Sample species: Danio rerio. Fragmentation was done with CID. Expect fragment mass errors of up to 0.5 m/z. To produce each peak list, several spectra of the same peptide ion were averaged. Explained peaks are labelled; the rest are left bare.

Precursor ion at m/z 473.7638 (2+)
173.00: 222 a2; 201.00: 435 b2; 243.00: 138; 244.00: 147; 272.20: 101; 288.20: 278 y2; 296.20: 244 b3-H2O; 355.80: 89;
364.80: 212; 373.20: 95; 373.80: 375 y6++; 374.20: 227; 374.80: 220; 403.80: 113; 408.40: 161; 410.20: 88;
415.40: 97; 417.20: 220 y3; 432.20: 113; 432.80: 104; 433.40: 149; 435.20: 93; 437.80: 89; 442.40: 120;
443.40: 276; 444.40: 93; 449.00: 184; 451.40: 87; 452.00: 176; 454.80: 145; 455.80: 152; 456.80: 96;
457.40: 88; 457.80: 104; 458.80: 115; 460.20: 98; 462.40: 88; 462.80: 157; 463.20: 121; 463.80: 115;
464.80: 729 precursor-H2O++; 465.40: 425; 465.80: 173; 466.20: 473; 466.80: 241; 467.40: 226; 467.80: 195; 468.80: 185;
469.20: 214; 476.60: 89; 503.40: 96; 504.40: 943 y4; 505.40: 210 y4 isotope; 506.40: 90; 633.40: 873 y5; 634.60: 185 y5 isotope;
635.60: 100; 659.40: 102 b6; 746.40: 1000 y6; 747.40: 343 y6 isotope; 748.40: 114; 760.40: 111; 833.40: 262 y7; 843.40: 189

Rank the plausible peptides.
LSLESELR
Confidence: confident